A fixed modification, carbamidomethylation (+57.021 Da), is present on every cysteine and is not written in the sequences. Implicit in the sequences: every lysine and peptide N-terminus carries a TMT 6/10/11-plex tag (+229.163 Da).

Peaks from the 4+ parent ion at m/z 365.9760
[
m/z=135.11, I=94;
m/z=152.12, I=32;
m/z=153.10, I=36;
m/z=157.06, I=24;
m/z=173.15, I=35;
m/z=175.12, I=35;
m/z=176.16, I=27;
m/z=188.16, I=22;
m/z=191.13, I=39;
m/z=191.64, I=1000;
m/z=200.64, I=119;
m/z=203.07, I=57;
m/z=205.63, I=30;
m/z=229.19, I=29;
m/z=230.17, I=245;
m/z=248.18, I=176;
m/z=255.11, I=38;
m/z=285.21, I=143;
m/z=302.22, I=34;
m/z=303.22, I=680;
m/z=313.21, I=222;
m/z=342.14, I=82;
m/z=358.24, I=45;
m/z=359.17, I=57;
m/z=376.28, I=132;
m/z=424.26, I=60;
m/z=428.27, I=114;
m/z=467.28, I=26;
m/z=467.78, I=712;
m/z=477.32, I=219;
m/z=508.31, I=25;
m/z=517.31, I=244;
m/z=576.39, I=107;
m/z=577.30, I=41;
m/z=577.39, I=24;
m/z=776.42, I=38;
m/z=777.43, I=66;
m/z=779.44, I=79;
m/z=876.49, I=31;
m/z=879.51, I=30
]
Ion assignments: y1 +K (376.28) | y2 +T (477.32) | y3 +V (576.39) | y5++ +DR (424.26) | y6++ +S (467.78) | y7++ +V (517.31) | b2 +TP (428.27) | y4-NH3++ (358.24) | y7-H2O++ (508.31) | a1 (303.22) | internal SD (203.07) | internal SDR (359.17) | cleaved tag (230.17)
Proposed sequence: TPVSDRVTK [high]
Chemical formula: C58[13C]8H115N15[15N]2O19; Error: -1.0 ppm; Matched intensity: 51%; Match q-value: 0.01; Species: Homo sapiens; Order taken from the database: T1-P2, D5-R6

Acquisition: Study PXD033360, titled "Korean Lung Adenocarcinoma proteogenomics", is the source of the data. Species: Homo sapiens. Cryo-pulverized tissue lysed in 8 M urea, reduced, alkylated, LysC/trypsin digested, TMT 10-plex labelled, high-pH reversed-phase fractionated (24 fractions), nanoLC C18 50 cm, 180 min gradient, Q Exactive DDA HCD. Sample details: material: lung tissue; clinical group: never-smoker lung adenocarcinoma without EGFR or ALK alteration; extract: tryptic peptides, high-pH reversed-phase fraction, global proteome; fraction: 7. The peptides come from proteins digested with trypsin. MS instrument: Q Exactive | fragmentation: HCD.